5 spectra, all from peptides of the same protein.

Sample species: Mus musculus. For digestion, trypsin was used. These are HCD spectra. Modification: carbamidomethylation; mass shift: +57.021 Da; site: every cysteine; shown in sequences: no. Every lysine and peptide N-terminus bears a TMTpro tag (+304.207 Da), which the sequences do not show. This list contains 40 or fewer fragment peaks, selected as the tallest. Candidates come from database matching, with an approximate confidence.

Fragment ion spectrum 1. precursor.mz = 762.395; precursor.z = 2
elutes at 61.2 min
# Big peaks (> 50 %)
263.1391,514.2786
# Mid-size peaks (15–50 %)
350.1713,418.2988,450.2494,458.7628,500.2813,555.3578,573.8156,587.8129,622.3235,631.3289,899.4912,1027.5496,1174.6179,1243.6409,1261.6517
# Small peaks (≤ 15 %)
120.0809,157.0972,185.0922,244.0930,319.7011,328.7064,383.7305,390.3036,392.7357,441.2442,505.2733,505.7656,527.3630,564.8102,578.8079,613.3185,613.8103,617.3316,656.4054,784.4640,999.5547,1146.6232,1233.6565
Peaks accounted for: {"y2+": 263.14, "y3+": 350.17, "b1+": 418.30, "b2+": 555.36, "b3+": 656.41, "b4+": 784.46, "b5+": 899.49, "b5++": 450.25, "b6+": 1027.55, "b6++": 514.28, "b7+": 1174.62, "b7++": 587.81, "b8+": 1261.65, "b8++": 631.33, "b5-H2O++": 441.24, "b6-H2O++": 505.27, "b6-NH3++": 505.77, "b7-H2O++": 578.81, "b8-H2O+": 1243.64, "b8-H2O++": 622.32, "a1+": 390.30, "a2+": 527.36, "a6+": 999.55, "a7+": 1146.62, "a8+": 1233.66, "int(SP-CO)": 157.10, "int(SP)": 185.09, "int(QD)": 244.09, "F immonium": 120.08}
Possible peptides:
* LHTQDQFSPF [very high]

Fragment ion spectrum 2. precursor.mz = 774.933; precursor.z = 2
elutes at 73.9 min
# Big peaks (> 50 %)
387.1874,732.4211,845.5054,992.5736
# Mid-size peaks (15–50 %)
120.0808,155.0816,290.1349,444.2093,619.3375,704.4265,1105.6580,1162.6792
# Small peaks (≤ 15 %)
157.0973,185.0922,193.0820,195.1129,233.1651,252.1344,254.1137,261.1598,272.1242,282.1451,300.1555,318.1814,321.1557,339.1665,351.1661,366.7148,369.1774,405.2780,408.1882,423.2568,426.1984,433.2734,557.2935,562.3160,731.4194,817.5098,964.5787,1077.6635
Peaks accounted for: {"y2+": 193.08, "y3+": 290.13, "y4+": 387.19, "y5+": 444.21, "y6+": 557.29, "b1+": 433.27, "b2+": 562.32, "b3+": 619.34, "b4+": 732.42, "b5+": 845.51, "b6+": 992.57, "b7+": 1105.66, "b8+": 1162.68, "y3-H2O+": 272.12, "y4-H2O+": 369.18, "y5-H2O+": 426.20, "a1+": 405.28, "a4+": 704.43, "a5+": 817.51, "a6+": 964.58, "a7+": 1077.66, "int(GP)": 155.08, "int(PS-CO)": 157.10, "int(PS)": 185.09, "int(PP)": 195.11, "int(IF-CO)": 233.17, "int(GPP)": 252.13, "int(IF)": 261.16, "int(PPS)": 282.15, "int(EGI)": 300.16, "int(FIG)": 318.18, "int(GPPS)": 339.17, "F immonium": 120.08}
Possible peptides:
* QEGIIFIGPPSS [very high]

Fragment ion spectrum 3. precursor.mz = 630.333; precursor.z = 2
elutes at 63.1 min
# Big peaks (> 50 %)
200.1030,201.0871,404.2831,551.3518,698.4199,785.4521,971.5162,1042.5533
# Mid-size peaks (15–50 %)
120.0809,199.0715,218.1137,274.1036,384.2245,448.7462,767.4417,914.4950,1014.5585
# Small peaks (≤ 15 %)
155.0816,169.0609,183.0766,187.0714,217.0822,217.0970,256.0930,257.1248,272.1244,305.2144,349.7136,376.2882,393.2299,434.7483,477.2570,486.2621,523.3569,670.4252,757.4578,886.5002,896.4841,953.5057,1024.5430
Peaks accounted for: {"y2+": 218.11, "b1+": 404.28, "b2+": 551.35, "b3+": 698.42, "b4+": 785.45, "b5+": 914.50, "b6+": 971.52, "b7+": 1042.55, "y2-H2O+": 200.10, "y2-NH3+": 201.09, "y3-NH3+": 272.12, "b4-H2O+": 767.44, "b5-H2O+": 896.48, "b6-H2O+": 953.51, "b7-H2O+": 1024.54, "a1+": 376.29, "a2+": 523.36, "a3+": 670.43, "a4+": 757.46, "a5+": 886.50, "a7+": 1014.56, "int(EG-H2O)": 169.06, "int(EG)": 187.07, "int(SE-H2O)": 199.07, "int(SE)": 217.08, "int(SEG-H2O)": 256.09, "int(GAQ)": 257.12, "int(SEG)": 274.10, "F immonium": 120.08, "cleaved tag": 305.21}
Possible peptides:
* VFFSEGAQA [very high]

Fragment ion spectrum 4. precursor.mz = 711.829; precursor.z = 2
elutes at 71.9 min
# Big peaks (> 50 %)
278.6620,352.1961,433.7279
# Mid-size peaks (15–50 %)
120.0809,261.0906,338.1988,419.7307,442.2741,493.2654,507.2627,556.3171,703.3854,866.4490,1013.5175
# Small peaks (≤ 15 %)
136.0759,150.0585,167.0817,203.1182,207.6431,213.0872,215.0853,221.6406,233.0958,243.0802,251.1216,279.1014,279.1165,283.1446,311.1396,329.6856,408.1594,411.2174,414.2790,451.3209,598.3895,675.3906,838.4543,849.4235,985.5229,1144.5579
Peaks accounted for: {"y1+": 150.06, "y2+": 279.10, "b1+": 442.27, "b2+": 556.32, "b3+": 703.39, "b4+": 866.45, "b4++": 433.73, "b5+": 1013.52, "b5++": 507.26, "b6+": 1144.56, "y2-H2O+": 261.09, "b4-NH3+": 849.42, "a1+": 414.28, "a3+": 675.39, "a4+": 838.45, "a5+": 985.52, "int(FM-CO)": 251.12, "int(FM)": 279.12, "int(FY-CO)": 283.14, "int(FY)": 311.14, "int(FME)": 408.16, "F immonium": 120.08, "Y immonium": 136.08}
Possible peptides:
* HNFYFMEM [very high]

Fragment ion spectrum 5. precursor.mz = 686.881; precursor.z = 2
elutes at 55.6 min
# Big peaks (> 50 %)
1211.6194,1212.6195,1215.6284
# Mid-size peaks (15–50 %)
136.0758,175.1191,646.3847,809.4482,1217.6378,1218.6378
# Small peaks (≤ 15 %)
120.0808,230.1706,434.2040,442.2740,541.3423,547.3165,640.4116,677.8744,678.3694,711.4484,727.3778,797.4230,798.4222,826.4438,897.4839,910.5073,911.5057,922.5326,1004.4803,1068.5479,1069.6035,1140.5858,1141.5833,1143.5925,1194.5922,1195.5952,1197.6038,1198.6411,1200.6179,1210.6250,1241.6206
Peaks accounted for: {"y1+": 175.12, "y5+": 727.38, "y6+": 826.44, "y7+": 897.48, "b3+": 547.32, "b4+": 646.38, "b5+": 809.45, "b6+": 922.53, "b7+": 1069.60, "b8+": 1198.64, "y3-NH3+": 434.20, "precursor-H2O++": 677.87, "precursor-NH3++": 678.37, "F immonium": 120.08, "Y immonium": 136.08}
Possible peptides:
* GNAVYLFER [very high]

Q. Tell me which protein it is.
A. Methylcrotonoyl-CoA carboxylase subunit alpha, mitochondrial (Mccc1, Q99MR8).

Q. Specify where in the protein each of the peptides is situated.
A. QEGIIFIGPPSS (140-151), GNAVYLFER (262-270), HNFYFMEM (325-332), LHTQDQFSPF (524-533), VFFSEGAQA (693-701).

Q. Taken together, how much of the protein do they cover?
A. Residues covered: 48; residues in the protein: 717; coverage: 7%.